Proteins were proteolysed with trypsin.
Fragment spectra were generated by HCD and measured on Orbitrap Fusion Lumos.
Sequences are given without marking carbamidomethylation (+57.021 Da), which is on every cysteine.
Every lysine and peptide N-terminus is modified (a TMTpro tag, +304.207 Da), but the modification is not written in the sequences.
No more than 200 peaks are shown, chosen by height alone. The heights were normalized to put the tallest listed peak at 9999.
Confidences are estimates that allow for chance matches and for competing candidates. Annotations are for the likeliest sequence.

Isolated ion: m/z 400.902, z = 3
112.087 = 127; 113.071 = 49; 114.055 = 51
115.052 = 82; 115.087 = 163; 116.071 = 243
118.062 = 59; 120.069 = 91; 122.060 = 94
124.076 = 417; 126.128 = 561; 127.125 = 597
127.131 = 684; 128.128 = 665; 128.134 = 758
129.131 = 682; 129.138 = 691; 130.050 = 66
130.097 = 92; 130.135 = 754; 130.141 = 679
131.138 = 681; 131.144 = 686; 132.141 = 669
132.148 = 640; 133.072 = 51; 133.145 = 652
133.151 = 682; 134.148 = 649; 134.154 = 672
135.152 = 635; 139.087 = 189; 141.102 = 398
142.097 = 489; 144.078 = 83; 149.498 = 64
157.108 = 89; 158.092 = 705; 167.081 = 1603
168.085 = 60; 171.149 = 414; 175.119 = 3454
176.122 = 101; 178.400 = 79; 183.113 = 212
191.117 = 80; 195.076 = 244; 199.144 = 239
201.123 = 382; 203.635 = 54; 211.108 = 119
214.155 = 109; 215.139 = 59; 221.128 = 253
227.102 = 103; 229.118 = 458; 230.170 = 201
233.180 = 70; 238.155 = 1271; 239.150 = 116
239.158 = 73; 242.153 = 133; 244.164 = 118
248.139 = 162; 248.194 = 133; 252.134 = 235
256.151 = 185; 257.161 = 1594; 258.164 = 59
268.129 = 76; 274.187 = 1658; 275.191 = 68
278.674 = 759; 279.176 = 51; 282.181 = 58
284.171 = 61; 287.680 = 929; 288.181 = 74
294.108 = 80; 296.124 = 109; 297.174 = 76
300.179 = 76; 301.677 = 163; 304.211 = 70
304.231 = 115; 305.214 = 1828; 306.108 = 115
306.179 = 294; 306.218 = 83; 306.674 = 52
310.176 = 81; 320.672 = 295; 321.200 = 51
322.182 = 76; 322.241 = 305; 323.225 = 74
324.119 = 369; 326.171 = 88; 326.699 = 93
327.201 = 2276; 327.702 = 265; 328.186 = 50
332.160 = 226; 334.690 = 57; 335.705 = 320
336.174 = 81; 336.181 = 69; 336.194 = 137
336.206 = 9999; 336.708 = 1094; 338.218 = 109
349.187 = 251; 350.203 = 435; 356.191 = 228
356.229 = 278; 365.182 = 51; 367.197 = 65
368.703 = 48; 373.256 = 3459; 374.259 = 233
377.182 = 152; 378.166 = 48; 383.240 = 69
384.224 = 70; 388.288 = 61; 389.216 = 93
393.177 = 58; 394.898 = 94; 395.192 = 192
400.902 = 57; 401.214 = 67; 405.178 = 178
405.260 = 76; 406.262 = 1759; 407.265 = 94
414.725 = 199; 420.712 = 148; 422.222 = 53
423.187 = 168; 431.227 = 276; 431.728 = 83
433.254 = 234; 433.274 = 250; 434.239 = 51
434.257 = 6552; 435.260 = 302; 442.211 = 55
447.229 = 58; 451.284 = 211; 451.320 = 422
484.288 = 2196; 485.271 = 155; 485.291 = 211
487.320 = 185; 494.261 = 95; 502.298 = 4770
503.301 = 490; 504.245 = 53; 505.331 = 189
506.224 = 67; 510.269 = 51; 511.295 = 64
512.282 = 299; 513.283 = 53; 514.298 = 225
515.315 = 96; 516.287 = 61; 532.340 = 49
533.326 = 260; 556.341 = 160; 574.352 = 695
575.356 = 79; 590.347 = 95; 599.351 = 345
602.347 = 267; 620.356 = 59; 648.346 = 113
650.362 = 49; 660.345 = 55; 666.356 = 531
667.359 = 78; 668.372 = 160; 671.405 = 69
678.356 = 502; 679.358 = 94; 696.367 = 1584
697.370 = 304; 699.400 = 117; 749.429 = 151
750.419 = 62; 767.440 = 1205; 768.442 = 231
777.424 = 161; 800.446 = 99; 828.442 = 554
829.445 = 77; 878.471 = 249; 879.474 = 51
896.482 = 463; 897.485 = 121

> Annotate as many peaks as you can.
175.119 (y1), 274.187 (y2), 373.256 (y3), 502.298 (y4), 599.351 (y5), 300.179 (y5++), 668.372 (y6), 334.690 (y6++), 767.440 (y7), 384.224 (y7++), 434.257 (b1), 533.326 (b2), 602.347 (b3), 699.400 (b4), 828.442 (b5), 157.108 (y1-H2O), 158.092 (y1-NH3), 257.161 (y2-NH3), 356.229 (y3-NH3), 484.288 (y4-H2O), 485.271 (y4-NH3), 650.362 (y6-H2O), 749.429 (y7-H2O), 750.419 (y7-NH3), 515.315 (b2-H2O), 406.262 (a1), 505.331 (a2), 574.352 (a3), 671.405 (a4), 800.446 (a5), 394.898 (precursor-H2O+++), 400.902 (precursor+++), 139.087 (internal S[Dehydrated]P-CO), 167.081 (internal S[Dehydrated]P), 171.149 (internal VV-CO), 199.144 (internal VV), 201.123 (internal EV-CO), 211.108 (internal EV-H2O), 227.102 (internal PE), 229.118 (internal EV), 296.124 (internal S[Dehydrated]PE), 310.176 (internal EVV-H2O), 326.171 (internal PEV), 328.186 (internal EVV), 395.192 (internal VS[Dehydrated]PE), 112.087 (R-NH3 immonium), 305.214 (whole tag), 126.128 (reporter ion), 127.125 (reporter ion), 127.131 (reporter ion), 128.128 (reporter ion), 128.134 (reporter ion), 129.131 (reporter ion), 129.138 (reporter ion), 130.135 (reporter ion), 130.141 (reporter ion), 131.138 (reporter ion), 131.144 (reporter ion), 132.141 (reporter ion), 132.148 (reporter ion), 133.145 (reporter ion), 133.151 (reporter ion), 134.148 (reporter ion), 134.154 (reporter ion), 135.152 (reporter ion), 168.085 (internal S[Dehydrated]P isotope), 176.122 (y1 isotope), 258.164 (y2-NH3 isotope), 275.191 (y2 isotope), 306.218 (whole tag isotope), 374.259 (y3 isotope), 407.265 (a1 isotope), 435.260 (b1 isotope), 485.291 (y4-H2O isotope), 503.301 (y4 isotope), 575.356 (a3 isotope), 768.442 (y7 isotope), 829.445 (b5 isotope)

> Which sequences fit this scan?
EVS[Dehydrated]PEVVR (fairly high)

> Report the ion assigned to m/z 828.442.
The signal at m/z 828.442 is annotated b5: the first 5 residues (EVSPE), charge 1+.

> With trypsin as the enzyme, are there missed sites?
Zero missed sites.